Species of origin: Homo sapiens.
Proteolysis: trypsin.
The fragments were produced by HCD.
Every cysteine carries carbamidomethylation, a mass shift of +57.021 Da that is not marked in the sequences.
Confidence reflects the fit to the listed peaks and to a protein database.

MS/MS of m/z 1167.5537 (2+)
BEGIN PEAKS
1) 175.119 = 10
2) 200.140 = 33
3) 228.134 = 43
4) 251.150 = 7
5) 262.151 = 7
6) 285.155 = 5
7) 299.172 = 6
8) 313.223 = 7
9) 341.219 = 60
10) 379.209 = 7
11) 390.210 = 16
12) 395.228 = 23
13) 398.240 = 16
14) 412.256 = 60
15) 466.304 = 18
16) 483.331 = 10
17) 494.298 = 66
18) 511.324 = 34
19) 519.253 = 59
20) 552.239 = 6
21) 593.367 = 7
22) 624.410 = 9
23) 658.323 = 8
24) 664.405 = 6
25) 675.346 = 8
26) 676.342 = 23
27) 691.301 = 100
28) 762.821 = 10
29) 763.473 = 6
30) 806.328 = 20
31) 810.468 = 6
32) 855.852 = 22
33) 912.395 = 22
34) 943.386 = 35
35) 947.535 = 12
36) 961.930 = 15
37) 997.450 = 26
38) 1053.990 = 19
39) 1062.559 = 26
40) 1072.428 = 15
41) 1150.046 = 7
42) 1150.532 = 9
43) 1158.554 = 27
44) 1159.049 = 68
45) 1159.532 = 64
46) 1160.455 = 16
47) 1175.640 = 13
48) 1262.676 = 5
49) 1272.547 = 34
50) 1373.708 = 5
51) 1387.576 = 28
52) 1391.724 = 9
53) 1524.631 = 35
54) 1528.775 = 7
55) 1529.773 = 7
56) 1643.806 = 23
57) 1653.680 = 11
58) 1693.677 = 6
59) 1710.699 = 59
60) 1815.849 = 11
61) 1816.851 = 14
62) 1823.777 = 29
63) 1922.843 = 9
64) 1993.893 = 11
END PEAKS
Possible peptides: {"NLIAVLGEHDLSEHDGDEQSR": 0.99}
Modified residues: none
Share of listed intensity explained: 85%
Species: Homo sapiens
Order taken from the database: N1-L2, G16-D17
Ions assigned:
BEGIN PEAKS
1) 175.119 = 10 y1
2) 200.140 = 33 a2
3) 228.134 = 43 b2
4) 251.150 = 7 ?
5) 262.151 = 7 y2
6) 285.155 = 5 ?
7) 299.172 = 6 ?
8) 313.223 = 7 a3
9) 341.219 = 60 b3
10) 379.209 = 7 ?
11) 390.210 = 16 y3
12) 395.228 = 23 b4-NH3
13) 398.240 = 16 ?
14) 412.256 = 60 b4
15) 466.304 = 18 ?
16) 483.331 = 10 a5
17) 494.298 = 66 b5-NH3
18) 511.324 = 34 b5
19) 519.253 = 59 y4
20) 552.239 = 6 ?
21) 593.367 = 7 ?
22) 624.410 = 9 b6
23) 658.323 = 8 ?
24) 664.405 = 6 b7-NH3
25) 675.346 = 8 ?
26) 676.342 = 23 ?
27) 691.301 = 100 y6
28) 762.821 = 10 y13^2
29) 763.473 = 6 ?
30) 806.328 = 20 y7
31) 810.468 = 6 b8
32) 855.852 = 22 y15^2
33) 912.395 = 22 y16^2
34) 943.386 = 35 y8
35) 947.535 = 12 b9
36) 961.930 = 15 y17^2
37) 997.450 = 26 y18^2
38) 1053.990 = 19 y19^2
39) 1062.559 = 26 b10
40) 1072.428 = 15 y9
41) 1150.046 = 7 ?
42) 1150.532 = 9 ?
43) 1158.554 = 27 p-H2O^2
44) 1159.049 = 68 p-NH3^2
45) 1159.532 = 64 ?
46) 1160.455 = 16 ?
47) 1175.640 = 13 b11
48) 1262.676 = 5 b12
49) 1272.547 = 34 y11
50) 1373.708 = 5 b13-H2O
51) 1387.576 = 28 y12
52) 1391.724 = 9 b13
53) 1524.631 = 35 y13
54) 1528.775 = 7 b14
55) 1529.773 = 7 b14+i
56) 1643.806 = 23 b15
57) 1653.680 = 11 y14
58) 1693.677 = 6 y15-NH3
59) 1710.699 = 59 y15
60) 1815.849 = 11 b17
61) 1816.851 = 14 b17+i
62) 1823.777 = 29 y16
63) 1922.843 = 9 y17
64) 1993.893 = 11 y18
END PEAKS